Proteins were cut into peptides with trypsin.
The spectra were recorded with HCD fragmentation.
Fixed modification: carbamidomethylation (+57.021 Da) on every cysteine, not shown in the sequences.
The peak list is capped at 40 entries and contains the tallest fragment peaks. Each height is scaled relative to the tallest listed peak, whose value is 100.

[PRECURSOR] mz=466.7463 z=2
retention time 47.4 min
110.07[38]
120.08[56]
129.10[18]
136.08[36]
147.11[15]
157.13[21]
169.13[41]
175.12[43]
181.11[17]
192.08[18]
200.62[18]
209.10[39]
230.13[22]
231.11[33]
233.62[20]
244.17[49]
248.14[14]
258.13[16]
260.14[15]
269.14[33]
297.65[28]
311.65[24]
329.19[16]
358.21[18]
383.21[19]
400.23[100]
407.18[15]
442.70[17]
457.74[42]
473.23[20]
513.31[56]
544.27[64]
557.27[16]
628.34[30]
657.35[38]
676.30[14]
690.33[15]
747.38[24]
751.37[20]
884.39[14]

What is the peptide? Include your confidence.
* QFLADNPK, probability 99%

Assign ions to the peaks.
120.08: imm(F); 129.10: y1-H2O; 147.11: y1; 244.17: y2; 248.14: a2; 258.13: b2-H2O; 358.21: y3; 457.74: parent-H2O 2+; 473.23: y4; 544.27: y5; 557.27: b5-H2O; 657.35: y6

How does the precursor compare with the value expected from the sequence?
Theory gives m/z 466.7454; the error is then +1.8 ppm.